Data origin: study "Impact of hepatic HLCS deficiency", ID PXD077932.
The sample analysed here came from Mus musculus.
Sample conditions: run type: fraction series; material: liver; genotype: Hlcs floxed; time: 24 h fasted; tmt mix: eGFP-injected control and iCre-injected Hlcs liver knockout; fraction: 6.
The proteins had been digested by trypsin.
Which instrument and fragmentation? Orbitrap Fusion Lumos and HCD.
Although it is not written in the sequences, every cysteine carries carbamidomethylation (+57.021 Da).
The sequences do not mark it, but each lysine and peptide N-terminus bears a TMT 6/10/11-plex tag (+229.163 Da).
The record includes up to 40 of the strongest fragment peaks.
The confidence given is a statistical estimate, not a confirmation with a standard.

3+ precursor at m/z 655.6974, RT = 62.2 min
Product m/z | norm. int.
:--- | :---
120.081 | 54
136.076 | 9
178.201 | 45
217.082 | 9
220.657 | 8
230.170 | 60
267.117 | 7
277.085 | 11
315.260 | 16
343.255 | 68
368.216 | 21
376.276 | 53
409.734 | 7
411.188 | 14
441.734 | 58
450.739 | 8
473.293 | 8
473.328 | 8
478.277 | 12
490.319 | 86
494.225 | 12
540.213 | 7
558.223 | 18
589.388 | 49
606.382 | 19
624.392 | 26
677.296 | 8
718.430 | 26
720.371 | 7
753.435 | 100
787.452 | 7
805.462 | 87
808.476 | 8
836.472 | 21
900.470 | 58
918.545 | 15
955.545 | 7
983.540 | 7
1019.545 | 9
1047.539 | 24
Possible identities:
1. IPPSEM[Oxidation]FLSEVNK (0.99)
Modifications: oxidation on M6
Elemental formula: C83[13C]8H147N17[15N]2O26S
Precursor mass error: +0.5 ppm
Bond coverage: 10 of 12
Species: Mus musculus
Precursor neutral mass: 1964.070 Da
Residues the ladder does not order: P2-S4
Fragment matches: 120.08 -> immonium F | 217.08 -> internal-SE | 230.17 -> whole tag | 277.09 -> internal-EM[Oxidation] | 315.26 -> a1 | 343.26 -> b1 | 376.28 -> y1 | 411.19 -> internal-PPSE | 473.29 -> y2-NH3 | 490.32 -> y2 | 558.22 -> internal-PPSEM[Oxidation] | 589.39 -> y3 | 606.38 -> b4-H2O | 624.39 -> b4 | 718.43 -> y4 | 753.44 -> b5 | 787.45 -> y5-H2O | 805.46 -> y5 | 836.47 -> b6-CH4SO | 900.47 -> b6 | 918.55 -> y6 | 983.54 -> b7-CH4SO | 1019.55 -> a7 | 1047.54 -> b7